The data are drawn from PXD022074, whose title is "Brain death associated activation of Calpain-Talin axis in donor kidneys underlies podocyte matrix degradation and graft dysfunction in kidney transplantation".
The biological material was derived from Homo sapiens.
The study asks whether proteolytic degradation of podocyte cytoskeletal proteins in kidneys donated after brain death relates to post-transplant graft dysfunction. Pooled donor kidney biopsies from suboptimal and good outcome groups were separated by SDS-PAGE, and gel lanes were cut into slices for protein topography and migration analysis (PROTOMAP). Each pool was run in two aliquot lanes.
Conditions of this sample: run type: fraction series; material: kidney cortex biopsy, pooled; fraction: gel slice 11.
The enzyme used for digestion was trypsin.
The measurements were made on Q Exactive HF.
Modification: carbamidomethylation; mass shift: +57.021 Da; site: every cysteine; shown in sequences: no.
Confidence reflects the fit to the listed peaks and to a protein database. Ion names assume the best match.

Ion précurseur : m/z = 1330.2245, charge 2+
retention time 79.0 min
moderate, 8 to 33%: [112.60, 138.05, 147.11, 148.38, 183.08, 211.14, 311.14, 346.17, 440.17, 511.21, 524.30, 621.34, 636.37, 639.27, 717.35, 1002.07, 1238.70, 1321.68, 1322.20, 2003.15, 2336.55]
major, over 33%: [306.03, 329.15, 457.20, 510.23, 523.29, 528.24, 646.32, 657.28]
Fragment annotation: 147.11 y1+ +K | 523.29 y4+ +YNV | 636.37 y5+ +I | 1238.70 y10+ | 2003.15 y17+ | 1002.07 y17++ | 329.15 b3+ +(ac)-TGQ | 457.20 b4+ +Q | 528.24 b5+ +A | 657.28 b6+ +E | 183.08 b2-H2O+ | 311.14 b3-H2O+ | 440.17 b4-NH3+ | 510.23 b5-H2O+ | 511.21 b5-NH3+ | 639.27 b6-H2O+ | 211.14 internal PL | 524.30 internal PLVVD
Suggested sequence: (ac)-TGQQAEPLVVDLKDLFQVIYNVK - low